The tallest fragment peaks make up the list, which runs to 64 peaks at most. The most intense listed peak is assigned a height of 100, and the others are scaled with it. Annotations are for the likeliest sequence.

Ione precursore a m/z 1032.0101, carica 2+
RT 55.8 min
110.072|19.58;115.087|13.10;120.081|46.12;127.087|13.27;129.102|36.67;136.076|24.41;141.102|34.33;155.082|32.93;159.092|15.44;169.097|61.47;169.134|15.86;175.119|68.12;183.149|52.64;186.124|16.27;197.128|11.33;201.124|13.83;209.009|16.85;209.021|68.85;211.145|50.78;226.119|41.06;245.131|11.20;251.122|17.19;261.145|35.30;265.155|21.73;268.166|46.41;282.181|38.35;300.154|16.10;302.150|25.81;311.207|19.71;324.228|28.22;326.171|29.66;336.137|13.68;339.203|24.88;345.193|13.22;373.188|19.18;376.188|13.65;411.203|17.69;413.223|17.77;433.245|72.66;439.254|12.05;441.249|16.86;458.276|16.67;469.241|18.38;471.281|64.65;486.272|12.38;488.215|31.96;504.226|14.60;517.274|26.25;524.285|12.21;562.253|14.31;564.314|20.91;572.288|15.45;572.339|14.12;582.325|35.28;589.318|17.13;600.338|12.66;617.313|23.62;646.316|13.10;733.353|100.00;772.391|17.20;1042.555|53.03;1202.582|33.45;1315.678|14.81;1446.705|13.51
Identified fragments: y1 at 175.119 | y10 at 1042.555 | Imm-F at 120.081 | y11 at 1202.582 | y5 at 517.274 | b6 at 617.313 | a2 at 251.122 | a6 at 589.318 | y12 at 1315.678 | b5 at 504.226 | b3 at 336.137 | y13 at 1446.705 | y6 at 646.316
ID: MFGPALMIC[Carbamidomethyl]PVTVEGAVDR, probability 0.99
Chemical formula: C90H147N23O26S3
Calculated mass: 2062.0050 Da
Bond coverage: 9 of 18
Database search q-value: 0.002
Peptide ends: one end was not made by the enzyme
Order not fixed by the main ion series: M1-G3, P4-A5, P10-V13, G15-D18

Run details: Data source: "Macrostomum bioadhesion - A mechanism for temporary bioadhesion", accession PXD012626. This one is from Macrostomum lignano. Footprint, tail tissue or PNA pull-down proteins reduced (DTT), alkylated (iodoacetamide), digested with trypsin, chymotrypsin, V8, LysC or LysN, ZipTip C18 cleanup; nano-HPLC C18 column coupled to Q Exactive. Experimental condition: strain: DV1. Protein cleavage by trypsin. Data were collected with HCD fragmentation on Q Exactive.